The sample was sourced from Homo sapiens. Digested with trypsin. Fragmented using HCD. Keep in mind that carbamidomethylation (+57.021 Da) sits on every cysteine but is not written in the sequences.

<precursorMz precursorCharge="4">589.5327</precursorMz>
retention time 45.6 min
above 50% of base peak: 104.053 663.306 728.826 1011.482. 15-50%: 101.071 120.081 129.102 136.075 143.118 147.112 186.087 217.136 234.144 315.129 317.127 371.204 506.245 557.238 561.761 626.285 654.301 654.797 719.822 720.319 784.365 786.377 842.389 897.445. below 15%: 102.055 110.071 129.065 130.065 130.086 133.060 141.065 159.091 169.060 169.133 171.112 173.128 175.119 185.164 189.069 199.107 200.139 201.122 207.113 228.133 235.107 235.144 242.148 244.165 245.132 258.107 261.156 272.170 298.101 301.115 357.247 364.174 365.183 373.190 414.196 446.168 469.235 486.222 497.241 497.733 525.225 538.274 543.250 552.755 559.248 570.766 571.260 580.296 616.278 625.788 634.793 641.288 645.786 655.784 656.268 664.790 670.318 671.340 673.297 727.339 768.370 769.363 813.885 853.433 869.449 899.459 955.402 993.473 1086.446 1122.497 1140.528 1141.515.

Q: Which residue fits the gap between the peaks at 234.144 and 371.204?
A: The gap equals 137.060 and corresponds to histidine (H), which has a residue mass of 137.059.

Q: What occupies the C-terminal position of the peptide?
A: Lysine (K).

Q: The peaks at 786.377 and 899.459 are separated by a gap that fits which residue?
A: The gap comes to 113.082. The residue that fits is leucine or isoleucine (L/I), residue mass 113.084.

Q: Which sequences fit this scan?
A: MLQGELGGIMGQEPENKGDHSK - very strong, 99%

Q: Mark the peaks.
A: y1 +K 147.112; y2 +S 234.144; y3 +H 371.204; y5 +GD 543.250; y6 +K 671.340; y9 +PEN 1011.482; y9^2 506.245; y10 +E 1140.528; y10^2 570.766; y11^2 +Q 634.793; y12^2 +G 663.306; y13^2 +M 728.826; y15^2 +GI 813.885; y16^2 +G 842.389; b2 +ML 245.132; b3 +Q 373.190; b5 +GE 559.248; b8 +LGG 786.377; b9 +I 899.459; y1-18 129.102; y1-17 130.086; y4-17^2 235.107; y9-18 993.473; y9-18^2 497.241; y9-17^2 497.733; y10-18^2 561.761; y11-18^2 625.788; y11-17^2 626.285; y12-18^2 654.301; y12-17^2 654.797; y13-18^2 719.822; y13-17^2 720.319; b8-18 768.370; a2 217.136; internal LG-28 143.118; internal LG 171.112; internal QG 186.087; internal MG 189.069; internal LGG 228.133; internal LQ 242.148; internal QE 258.107; internal QGE 315.129; internal MGQ 317.127; internal MGQE 446.168; internal PENKGD 641.288; Imm-Q 101.071; Imm-E 102.055; Imm-M 104.053; Imm-H 110.071

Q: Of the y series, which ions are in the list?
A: y1, y2, y3, y5, y6, y9, y10, y11, y12, y13, y15 and y16.